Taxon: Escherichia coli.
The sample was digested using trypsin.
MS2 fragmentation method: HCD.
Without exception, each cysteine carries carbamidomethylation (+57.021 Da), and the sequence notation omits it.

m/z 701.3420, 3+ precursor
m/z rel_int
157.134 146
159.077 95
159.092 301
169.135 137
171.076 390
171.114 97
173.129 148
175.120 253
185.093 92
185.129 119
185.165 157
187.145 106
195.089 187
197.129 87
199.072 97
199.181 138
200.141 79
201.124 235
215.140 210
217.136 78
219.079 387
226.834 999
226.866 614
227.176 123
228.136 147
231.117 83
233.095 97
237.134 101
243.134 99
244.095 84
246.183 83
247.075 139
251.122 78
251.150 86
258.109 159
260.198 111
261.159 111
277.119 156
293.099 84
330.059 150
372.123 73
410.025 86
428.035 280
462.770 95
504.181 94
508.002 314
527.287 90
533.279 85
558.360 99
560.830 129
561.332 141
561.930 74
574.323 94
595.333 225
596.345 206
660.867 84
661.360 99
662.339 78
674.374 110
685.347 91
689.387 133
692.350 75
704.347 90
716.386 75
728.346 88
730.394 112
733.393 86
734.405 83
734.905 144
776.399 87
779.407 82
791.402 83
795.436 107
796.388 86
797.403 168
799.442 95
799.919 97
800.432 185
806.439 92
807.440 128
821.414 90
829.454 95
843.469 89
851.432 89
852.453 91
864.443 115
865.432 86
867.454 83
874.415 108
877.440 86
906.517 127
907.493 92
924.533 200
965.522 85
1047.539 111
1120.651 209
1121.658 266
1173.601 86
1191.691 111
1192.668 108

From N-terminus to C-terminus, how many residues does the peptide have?
A total of 17 residues.

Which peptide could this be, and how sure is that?
DMQEMFEAPVHLELWVK 99%

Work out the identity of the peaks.
219.079 = a(2), 159.092 = imm W, 1121.658 = y(9) iso1, 1120.651 = y(9), 596.345 = y(10)^2+, 924.533 = y(7), 734.905 = y(12)^2+ iso1, 561.332 = y(9)^2+ iso1, 247.075 = b(2), 560.830 = y(9)^2+, 906.517 = y(7)-H2O, 864.443 = y(14)^2+, 1191.691 = y(10), 674.374 = y(5), 799.919 = y(13)^2+, 462.770 = y(7)^2+, 504.181 = b(4), 907.493 = y(7)-NH3, 660.867 = y(11)^2+, 791.402 = y(13)-NH3^2+, 734.405 = y(12)^2+, 246.183 = y(2)

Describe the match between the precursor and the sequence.
Calculation gives m/z 701.3410, hence an error of +1.4 ppm.

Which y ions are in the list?
y2, y5, y7, y9, y10, y11, y12, y13 and y14.

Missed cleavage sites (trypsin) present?
It has none.

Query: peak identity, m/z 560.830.
m/z 560.830 represents y(9)^2+, namely the last 9 residues (PVHLELWVK), charge 2+.